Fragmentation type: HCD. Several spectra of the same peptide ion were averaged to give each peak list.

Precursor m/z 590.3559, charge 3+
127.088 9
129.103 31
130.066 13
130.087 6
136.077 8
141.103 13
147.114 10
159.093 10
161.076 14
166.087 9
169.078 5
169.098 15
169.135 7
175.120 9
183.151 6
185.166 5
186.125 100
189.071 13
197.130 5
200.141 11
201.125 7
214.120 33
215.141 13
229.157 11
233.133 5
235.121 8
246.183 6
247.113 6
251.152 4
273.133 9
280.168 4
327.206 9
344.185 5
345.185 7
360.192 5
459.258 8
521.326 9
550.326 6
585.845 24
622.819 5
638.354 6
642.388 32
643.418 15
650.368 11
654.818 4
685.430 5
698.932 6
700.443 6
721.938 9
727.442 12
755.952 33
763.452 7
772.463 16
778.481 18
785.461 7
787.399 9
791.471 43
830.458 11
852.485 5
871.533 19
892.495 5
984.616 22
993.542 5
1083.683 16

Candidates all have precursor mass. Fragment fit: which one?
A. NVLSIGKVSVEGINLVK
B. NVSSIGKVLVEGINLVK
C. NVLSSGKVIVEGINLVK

Candidate C.

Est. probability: 99%
Labelled peaks:
m/z 129.10: y1-H2O
m/z 130.09: y1-NH3
m/z 147.11: y1
m/z 186.13: a2
m/z 214.12: b2
m/z 229.16: y2-NH3
m/z 246.18: y2
m/z 327.21: b3
m/z 345.19: internal LSSG
m/z 360.19: internal SSGK
m/z 643.42: y6
m/z 721.94: y14 2+
m/z 772.46: y7
m/z 778.48: y15 2+
m/z 785.46: b8
m/z 871.53: y8
m/z 984.62: y9
m/z 1083.68: y10